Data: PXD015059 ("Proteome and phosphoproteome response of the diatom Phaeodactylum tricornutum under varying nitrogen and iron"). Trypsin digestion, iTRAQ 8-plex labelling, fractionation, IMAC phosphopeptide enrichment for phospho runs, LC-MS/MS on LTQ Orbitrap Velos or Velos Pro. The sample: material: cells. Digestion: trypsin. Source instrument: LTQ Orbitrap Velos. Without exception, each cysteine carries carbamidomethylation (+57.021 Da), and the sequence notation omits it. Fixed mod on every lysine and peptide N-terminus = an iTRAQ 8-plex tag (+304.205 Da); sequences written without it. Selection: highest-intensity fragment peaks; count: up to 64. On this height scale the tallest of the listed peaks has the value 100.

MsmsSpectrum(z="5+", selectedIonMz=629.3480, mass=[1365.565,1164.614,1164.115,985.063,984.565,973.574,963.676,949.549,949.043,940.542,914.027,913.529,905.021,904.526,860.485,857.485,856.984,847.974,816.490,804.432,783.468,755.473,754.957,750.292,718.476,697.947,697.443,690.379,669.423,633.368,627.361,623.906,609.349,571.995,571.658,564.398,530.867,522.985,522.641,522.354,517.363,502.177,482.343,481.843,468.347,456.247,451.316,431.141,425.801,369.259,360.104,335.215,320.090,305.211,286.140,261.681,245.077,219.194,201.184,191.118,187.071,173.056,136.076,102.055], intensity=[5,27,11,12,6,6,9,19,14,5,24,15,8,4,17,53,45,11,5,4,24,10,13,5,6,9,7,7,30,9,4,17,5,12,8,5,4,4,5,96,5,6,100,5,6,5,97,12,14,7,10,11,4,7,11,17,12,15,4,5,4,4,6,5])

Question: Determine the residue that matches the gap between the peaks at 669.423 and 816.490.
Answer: The interval measures 147.067 and matches phenylalanine (F), residue mass 147.068.

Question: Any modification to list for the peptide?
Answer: Yes, it carries oxidation on M9.

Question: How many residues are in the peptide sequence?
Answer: A total of 19 residues.

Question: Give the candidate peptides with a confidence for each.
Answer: KLLPWFDGM(+15.99)LAADEDFFAK
How sure: firm
Not ruled out: n/a

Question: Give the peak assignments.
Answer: imm E = 102.055, int DG = 173.056, int AD = 187.071, int DE = 245.077, y2++ = 261.681, cleaved tag = 305.211, int DGM(+15.99) = 320.090, y3++ = 335.215, int DED = 360.104, b1++ = 369.259, b2++ = 425.801, int ADED = 431.141, y1+ = 451.316, b3++ = 482.343, y2+ = 522.354, b4++ = 530.867, b5++ = 623.906, y3+ = 669.423, b6++ = 697.443, b6++ isotope = 697.947, int PWFDGM(+15.99) = 750.292, b7++ = 754.957, b8++ = 783.468, y4+ = 816.490, b9-H2O++ = 847.974, b9++ = 856.984, b9++ isotope = 857.485, b10-H2O++ = 904.526, b10-NH3++ = 905.021, b10++ = 913.529, b10++ isotope = 914.027, b11++ = 949.043, b11++ isotope = 949.549, b3+ = 963.676, b12++ = 984.565, b12++ isotope = 985.063, b15++ = 1164.115, b15++ isotope = 1164.614

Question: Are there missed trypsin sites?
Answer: n = 1; after K1.

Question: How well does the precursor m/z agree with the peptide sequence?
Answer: Since the calculated m/z is 629.3468, the error works out to +1.9 ppm.